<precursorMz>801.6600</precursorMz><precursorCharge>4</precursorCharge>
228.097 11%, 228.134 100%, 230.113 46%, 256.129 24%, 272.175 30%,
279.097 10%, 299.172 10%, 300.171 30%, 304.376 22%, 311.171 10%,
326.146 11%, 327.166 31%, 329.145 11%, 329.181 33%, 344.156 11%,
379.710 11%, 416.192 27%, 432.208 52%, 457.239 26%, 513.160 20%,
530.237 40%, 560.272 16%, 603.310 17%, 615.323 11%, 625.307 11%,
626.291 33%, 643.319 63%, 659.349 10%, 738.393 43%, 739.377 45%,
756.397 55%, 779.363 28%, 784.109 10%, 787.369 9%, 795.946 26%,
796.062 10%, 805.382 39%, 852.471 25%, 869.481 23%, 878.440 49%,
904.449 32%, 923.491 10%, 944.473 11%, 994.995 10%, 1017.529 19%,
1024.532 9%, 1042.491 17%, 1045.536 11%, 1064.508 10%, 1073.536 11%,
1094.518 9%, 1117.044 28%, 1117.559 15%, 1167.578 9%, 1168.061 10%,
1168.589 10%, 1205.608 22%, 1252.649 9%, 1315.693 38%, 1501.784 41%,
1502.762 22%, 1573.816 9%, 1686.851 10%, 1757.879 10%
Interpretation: INTQWLLTSGTTEAN[-17.0265]AWKSTLVGHDTFTK [long shot, 30%]
Labelled peaks: 228.134 is b2; 643.319 is b5; 756.397 is b6; 230.113 is internal TQ; 739.377 is b6-17; 738.393 is b6-18; 1501.784 is y13-18; 530.237 is internal NTQW; 805.382 is y7; 1315.693 is y12-18; 329.181 is b3; 626.291 is b5-17; 904.449 is y8; 272.175 is internal WL-28; 300.171 is internal WL; 416.192 is internal TQW; 457.239 is b4; 869.481 is b7; 1502.762 is y13-17; 1205.608 is y11; 1017.529 is y9; 603.310 is y11^2+; 625.307 is b5-18; 344.156 is internal NTQ; 944.473 is y17^2+; 615.323 is a5; 326.146 is internal NTQ-18; 994.995 is y18^2+; 1168.061 is y22^2+; 311.171 is b3-18; 787.369 is y7-18; 1573.816 is y14-17

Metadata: Source species: Homo sapiens. Experimental condition: strain: SH-SY5Y; material: cells; genotype: stably expressing Tau minigene; treatment: GAPDH mRNA probe pull-down (control); extract: RNA antisense purification after UV crosslinking. The protein sample was treated with trypsin for digestion. Data were collected with HCD fragmentation on Q Exactive HF.